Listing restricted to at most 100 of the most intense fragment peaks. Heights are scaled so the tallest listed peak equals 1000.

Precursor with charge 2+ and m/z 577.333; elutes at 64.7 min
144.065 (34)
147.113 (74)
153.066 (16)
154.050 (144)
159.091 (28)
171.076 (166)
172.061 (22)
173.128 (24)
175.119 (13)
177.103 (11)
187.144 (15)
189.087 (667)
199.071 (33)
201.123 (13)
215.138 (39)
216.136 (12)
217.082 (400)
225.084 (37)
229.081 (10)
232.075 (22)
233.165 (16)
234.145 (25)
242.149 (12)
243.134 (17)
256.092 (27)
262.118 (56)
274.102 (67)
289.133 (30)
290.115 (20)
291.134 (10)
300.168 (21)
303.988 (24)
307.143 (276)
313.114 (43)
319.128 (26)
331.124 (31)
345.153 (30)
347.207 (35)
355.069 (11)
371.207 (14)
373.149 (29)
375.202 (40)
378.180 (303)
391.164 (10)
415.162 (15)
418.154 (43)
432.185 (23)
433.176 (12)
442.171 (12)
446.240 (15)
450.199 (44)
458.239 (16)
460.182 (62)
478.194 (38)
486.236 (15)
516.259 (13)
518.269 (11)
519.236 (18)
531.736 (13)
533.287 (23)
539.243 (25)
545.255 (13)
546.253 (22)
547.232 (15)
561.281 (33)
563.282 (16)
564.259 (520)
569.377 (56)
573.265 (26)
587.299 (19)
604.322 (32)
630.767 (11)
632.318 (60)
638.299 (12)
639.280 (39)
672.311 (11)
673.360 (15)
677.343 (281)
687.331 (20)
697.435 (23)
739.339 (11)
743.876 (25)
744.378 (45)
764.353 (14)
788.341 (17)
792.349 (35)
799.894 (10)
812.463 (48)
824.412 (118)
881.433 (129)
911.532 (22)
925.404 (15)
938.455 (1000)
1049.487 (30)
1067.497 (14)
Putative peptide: ELVDQPLALR
Posterior probability: 90%
Modified residues: none | Theoretical neutral mass: 1152.6503 Da | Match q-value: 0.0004 | Source protein: Epiplakin 1 (EPPK1, A0A3Q1LMV9) | Residues: 383-392 | Species: Bos taurus | Observed mass: 1152.651 Da | Residues the ladder does not order: E1-L2, P6-L9
Peak labels:
- y1, 175.119
- a2, 215.138
- b2, 243.134
- y5, 569.377
- y6, 697.435
- y7, 812.463
- y8, 911.532
Probable co-eluting peptide: SEGGFIWAC[+57.0215]K [z=2] - y1 147.113, b2 217.082, b3 274.102, y2 307.143, b4 331.124, y3 378.180, b5 478.194, y4 564.259, y5 677.343, y6 824.412, y7 881.433, y8 938.455, y9 1067.497

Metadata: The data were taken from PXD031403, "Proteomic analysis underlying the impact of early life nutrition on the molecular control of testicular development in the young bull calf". Species sampled: Bos taurus. Recorded for this sample: material: testes parenchyma. Protease for the digest: trypsin. These are HCD spectra acquired on Q Exactive.